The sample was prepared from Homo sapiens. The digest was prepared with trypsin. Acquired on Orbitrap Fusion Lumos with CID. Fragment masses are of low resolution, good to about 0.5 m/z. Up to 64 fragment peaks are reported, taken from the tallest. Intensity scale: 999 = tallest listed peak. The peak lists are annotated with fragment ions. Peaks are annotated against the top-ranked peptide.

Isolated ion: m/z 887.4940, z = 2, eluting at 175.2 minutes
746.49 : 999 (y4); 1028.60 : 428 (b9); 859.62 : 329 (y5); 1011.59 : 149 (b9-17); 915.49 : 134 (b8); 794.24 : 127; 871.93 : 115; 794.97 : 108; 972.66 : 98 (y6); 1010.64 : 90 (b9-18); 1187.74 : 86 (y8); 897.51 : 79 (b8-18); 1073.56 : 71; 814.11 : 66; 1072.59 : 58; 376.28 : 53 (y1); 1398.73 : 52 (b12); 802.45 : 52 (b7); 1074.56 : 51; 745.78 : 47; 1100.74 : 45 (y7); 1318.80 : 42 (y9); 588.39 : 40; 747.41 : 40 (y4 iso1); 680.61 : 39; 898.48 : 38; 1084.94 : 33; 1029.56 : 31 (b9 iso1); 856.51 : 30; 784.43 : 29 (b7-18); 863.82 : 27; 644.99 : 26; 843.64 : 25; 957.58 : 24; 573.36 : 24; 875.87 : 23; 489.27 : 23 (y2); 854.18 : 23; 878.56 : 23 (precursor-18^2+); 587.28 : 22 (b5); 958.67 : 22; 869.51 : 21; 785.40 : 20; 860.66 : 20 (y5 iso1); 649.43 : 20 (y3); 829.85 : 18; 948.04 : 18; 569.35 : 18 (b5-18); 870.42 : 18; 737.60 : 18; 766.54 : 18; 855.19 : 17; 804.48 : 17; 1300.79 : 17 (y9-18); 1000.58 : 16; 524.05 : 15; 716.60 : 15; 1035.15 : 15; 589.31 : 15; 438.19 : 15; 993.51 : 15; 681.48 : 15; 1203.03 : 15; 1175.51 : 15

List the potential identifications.
ENVIMSQILPC[Carbamidomethyl]IK[TMT6plex]
Confidence: very strong

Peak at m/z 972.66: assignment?
The peak at m/z 972.66 is assigned to y6, which represents the last 6 residues (ILPCIK), charge 1+.

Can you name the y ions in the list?
y1, y2, y3, y4, y5, y6, y7, y8 and y9.

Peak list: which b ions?
b5, b7, b8, b9 and b12.